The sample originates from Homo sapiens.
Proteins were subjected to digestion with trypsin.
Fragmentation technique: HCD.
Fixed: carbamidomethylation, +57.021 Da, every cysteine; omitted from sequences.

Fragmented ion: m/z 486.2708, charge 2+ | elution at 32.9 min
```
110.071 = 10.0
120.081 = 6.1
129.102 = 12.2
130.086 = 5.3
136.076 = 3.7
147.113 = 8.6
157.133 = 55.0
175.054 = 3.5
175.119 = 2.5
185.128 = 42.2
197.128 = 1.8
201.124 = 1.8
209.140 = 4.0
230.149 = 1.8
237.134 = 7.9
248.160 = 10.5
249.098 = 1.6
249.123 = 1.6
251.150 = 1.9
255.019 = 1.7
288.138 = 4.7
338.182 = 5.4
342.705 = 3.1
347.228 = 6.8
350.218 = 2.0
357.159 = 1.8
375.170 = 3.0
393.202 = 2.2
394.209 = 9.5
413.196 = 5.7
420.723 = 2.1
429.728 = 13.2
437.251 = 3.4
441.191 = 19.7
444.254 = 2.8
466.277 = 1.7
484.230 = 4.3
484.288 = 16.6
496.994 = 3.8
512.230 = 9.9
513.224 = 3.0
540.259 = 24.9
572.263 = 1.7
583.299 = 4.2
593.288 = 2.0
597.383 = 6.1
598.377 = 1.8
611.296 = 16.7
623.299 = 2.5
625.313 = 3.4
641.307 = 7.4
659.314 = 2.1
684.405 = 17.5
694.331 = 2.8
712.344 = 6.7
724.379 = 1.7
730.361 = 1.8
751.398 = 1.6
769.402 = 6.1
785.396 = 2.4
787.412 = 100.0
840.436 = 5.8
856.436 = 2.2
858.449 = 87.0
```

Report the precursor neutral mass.
Evaluating 2 × (m/z − 1.00728) gives 970.527 Da.

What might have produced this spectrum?
IAKM[+15.9949]HEVK
Probability: 95%

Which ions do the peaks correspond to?
| m/z | ion |
|---|---|
| 110.071 | imm(H) |
| 129.102 | y1-H2O |
| 130.086 | y1-NH3 |
| 147.113 | y1 |
| 157.133 | a2 |
| 185.128 | b2 |
| 394.209 | y6(2+) |
| 413.196 | internal KM[+15.9949]H |
| 420.723 | y7-H2O(2+) |
| 429.728 | y7(2+) |
| 484.230 | internal AKM[+15.9949]H |
| 641.307 | y5-H2O |
| 659.314 | y5 |
| 769.402 | y6-H2O |
| 787.412 | y6 |
| 840.436 | y7-H2O |
| 858.449 | y7 |

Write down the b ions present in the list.
b2.

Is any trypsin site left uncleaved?
The enzyme failed to cut after K3, giving a count of 1.